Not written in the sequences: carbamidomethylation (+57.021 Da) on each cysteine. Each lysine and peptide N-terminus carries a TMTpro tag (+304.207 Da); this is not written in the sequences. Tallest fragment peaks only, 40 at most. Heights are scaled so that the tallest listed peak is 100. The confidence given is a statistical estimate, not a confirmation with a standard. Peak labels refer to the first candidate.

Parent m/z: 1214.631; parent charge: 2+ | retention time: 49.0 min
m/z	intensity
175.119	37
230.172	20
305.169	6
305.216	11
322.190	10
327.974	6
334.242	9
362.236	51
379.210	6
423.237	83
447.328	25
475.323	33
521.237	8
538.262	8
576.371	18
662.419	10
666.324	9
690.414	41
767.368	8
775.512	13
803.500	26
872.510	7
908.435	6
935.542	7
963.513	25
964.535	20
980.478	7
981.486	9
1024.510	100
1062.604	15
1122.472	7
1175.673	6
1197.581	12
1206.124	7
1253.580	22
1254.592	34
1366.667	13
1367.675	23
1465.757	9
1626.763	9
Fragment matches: [(175.119, "y(1)"), (322.190, "y(2)"), (423.237, "y(3)"), (538.262, "y(4)"), (666.324, "y(6)"), (767.368, "y(7)"), (1024.510, "y(10)"), (1253.580, "y(13)"), (1366.667, "y(14)"), (362.236, "b(1)"), (475.323, "b(2)"), (576.371, "b(3)"), (690.414, "b(4)"), (803.500, "b(5)"), (1062.604, "b(7)"), (1175.673, "b(8)"), (521.237, "y(4)-NH3"), (334.242, "a(1)"), (447.328, "a(2)"), (662.419, "a(4)"), (1206.124, "prec-NH3++"), (305.216, "intact tag")]
Candidates, best first:
1) GITNLCVIGGDGSLTGADTFR: 99%
Modified residues: only the fixed ones; Elemental formula: C97[13C]7H171N27[15N]2O35S; Share of listed intensity explained: 71%; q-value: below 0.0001; Residues whose order the peaks leave open: C6-V7, G9-D11, G12-L14, G16-A17

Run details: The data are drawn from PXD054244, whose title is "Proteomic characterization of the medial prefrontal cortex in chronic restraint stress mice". Sample: Mus musculus. Recorded for this sample: material: medial prefrontal cortex. Proteolysis was carried out with trypsin. Spectra were acquired on Orbitrap Fusion Lumos.